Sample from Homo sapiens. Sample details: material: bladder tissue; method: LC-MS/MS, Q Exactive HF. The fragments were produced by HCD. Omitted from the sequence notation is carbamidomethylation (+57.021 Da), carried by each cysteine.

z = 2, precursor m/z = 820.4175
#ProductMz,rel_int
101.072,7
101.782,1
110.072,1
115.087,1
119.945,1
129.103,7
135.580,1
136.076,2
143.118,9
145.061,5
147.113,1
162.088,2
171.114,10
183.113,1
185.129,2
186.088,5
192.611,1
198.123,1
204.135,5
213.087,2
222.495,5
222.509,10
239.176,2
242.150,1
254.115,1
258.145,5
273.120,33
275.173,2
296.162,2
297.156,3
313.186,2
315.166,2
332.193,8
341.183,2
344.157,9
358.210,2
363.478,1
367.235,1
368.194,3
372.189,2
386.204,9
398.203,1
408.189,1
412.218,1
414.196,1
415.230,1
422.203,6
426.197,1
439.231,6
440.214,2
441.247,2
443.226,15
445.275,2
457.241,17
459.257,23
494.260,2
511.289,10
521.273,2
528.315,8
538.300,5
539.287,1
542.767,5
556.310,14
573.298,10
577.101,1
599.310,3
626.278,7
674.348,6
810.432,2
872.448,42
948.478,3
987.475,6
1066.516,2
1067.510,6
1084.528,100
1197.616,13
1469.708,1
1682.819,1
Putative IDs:
1. AVSGQLPDPTTNPSAGK: almost certain, 99%
PTMs: none
Formula: C69H114N20O26
Error: -0.5 ppm
Source protein: Leucine-rich repeat-containing protein 47 (LRRC47, Q8N1G4)
Location: 526-542
Species: Homo sapiens
Stretches of unproven order: A1-V2, P9-T10, P13-S14
Peak annotations: 101.072 -> Q immonium | 129.103 -> y1-18 | 143.118 -> a2 | 145.061 -> int SG | 147.113 -> y1 | 171.114 -> b2 | 186.088 -> int GQ | 204.135 -> y2 | 213.087 -> int PD | 242.150 -> int QL | 258.145 -> b3 | 273.120 -> int SGQ | 275.173 -> y3 | 297.156 -> b4-18 | 315.166 -> b4 | 372.189 -> int VSGQ | 386.204 -> int SGQL | 414.196 -> int PTTN | 415.230 -> a5 | 426.197 -> b5-17 | 441.247 -> y5-18 | 443.226 -> b5 | 459.257 -> y5 | 528.315 -> a6 | 538.300 -> b6-18 | 539.287 -> b6-17 | 542.767 -> y11^2 | 556.310 -> b6 | 573.298 -> y6 | 599.310 -> y12^2 | 626.278 -> int PDPTTN | 674.348 -> y7 | 872.448 -> y9 | 948.478 -> b10-18 | 987.475 -> y10 | 1066.516 -> y11-18 | 1067.510 -> y11-17 | 1084.528 -> y11 | 1197.616 -> y12